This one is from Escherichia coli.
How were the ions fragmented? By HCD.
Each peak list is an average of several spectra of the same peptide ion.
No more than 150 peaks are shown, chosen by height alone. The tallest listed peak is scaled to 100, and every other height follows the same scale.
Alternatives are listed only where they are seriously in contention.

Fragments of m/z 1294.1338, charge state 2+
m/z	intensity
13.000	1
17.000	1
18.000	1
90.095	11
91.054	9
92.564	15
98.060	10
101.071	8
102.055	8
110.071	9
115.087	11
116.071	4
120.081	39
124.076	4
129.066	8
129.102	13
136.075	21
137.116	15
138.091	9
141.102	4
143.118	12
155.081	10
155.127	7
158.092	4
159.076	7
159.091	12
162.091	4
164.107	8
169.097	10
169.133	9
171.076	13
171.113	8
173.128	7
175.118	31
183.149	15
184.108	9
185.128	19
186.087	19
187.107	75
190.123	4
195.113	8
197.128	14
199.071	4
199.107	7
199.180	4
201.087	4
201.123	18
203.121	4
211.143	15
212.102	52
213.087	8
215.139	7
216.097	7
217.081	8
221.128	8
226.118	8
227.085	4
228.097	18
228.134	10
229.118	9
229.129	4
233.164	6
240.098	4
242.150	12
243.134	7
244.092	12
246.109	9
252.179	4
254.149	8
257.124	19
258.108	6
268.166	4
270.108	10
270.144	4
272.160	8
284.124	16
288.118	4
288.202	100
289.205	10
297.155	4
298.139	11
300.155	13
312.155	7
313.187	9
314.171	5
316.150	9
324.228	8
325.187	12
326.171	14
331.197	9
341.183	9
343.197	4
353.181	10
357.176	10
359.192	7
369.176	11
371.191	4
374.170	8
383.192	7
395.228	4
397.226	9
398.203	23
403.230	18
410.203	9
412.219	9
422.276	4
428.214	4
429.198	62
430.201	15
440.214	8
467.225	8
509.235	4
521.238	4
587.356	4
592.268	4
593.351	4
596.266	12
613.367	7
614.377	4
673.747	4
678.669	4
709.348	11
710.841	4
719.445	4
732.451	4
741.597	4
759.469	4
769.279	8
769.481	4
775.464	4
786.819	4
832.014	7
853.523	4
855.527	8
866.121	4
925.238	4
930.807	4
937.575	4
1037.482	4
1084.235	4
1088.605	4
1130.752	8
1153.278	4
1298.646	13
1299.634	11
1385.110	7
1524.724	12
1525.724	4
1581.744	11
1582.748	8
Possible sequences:
- STGIADTVLF(deam)GPEPEFFLFDDIR (0.90)
Modified residues: deamidation on F10; Formula: C121H175N25O38; Intensity explained: 30%; Organism: Escherichia coli; Residues whose order the peaks leave open: S1-G3, A5-F10, P12-E13, P14-D20
Assigned peaks: y1 at 175.118; y2 at 288.202; y3 at 403.230; y10 at 1298.646; y12 at 1524.724; y13 at 1581.744; b3 at 246.109; b4 at 359.192; y1-NH3 at 158.092; b2-H2O at 171.076; b3-H2O at 228.097; b4-H2O at 341.183; b5-H2O at 412.219; a4 at 331.197; internal-GIA at 242.150; internal-TGI-H2O at 254.149; internal-ADT-H2O at 270.108; internal-TGI at 272.160; internal-GPE at 284.124; internal-ADT at 288.118; internal-DTV-H2O at 298.139; internal-IAD at 300.155; internal-DTV at 316.150; internal-TGIA at 343.197; internal-GIAD at 357.176; internal-PEF at 374.170; internal-PEFF at 521.238; immonium E at 102.055; immonium F at 120.081; y2+i at 289.205; y10+i at 1299.634; y12+i at 1525.724; y13+i at 1582.748